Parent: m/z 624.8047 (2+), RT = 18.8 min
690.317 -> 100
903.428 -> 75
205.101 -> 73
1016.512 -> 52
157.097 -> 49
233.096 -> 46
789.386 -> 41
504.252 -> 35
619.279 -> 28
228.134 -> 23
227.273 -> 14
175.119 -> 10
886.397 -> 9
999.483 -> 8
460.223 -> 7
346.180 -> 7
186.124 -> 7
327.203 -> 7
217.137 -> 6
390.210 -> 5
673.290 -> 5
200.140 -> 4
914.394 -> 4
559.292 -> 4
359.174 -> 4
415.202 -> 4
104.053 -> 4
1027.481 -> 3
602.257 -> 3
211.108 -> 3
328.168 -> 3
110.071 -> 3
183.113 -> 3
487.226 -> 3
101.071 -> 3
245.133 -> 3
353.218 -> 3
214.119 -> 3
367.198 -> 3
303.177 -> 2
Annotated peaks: 175.119 is y1 +R | 303.177 is y3 +GA | 390.210 is y4 +S | 504.252 is y5 +N | 619.279 is y6 +D | 690.317 is y7 +A | 789.386 is y8 +V | 903.428 is y9 +N | 1016.512 is y10 +L | 233.096 is b2 +TM | 346.180 is b3 +L | 460.223 is b4 +N | 559.292 is b5 +V | 487.226 is y5-NH3 | 602.257 is y6-NH3 | 673.290 is y7-NH3 | 886.397 is y9-NH3 | 999.483 is y10-NH3 | 328.168 is b3-H2O | 205.101 is a2 | 186.124 is NV-CO internal | 200.140 is LN-CO internal | 214.119 is NV internal | 217.137 is ML-CO internal | 228.134 is LN internal | 245.133 is ML internal | 327.203 is LNV internal | 359.174 is MLN internal | 104.053 is M immonium
Suggested sequence: TMLNVADNSGAR (near certain)
Monoisotopic mass: 1247.5928 Da
Precursor mass error: +1.6 ppm
Cleavages seen: 9 of 11
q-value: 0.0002
Measured neutral mass: 1247.595 Da
Specificity: one end was not made by the enzyme

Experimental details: Peptides were generated by digestion with trypsin. Fragmentation was carried out by HCD.